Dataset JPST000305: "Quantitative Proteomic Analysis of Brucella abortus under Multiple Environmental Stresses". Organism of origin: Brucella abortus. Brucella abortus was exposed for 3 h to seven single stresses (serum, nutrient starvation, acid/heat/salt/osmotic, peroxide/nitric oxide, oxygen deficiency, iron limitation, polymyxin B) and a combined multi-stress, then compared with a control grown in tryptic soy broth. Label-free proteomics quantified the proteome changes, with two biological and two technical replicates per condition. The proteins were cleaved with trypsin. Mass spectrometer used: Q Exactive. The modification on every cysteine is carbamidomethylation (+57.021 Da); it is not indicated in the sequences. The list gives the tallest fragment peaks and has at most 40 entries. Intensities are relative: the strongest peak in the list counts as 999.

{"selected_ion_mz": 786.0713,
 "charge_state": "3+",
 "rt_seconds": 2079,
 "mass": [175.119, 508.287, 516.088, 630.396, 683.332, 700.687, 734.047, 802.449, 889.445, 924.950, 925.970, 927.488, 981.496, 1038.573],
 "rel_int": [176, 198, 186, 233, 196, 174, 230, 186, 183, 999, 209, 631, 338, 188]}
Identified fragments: 175.12 is y1; 630.40 is y6; 802.45 is y8; 1038.57 is y10; 889.45 is y17++; 924.95 is y18++; 981.50 is y19++; 508.29 is b5
What it could be: {"GVTHIALTHGHGDHVGDTVAIAR + a sodium ion in place of a proton (+21.982 Da) (site open)": 0.40}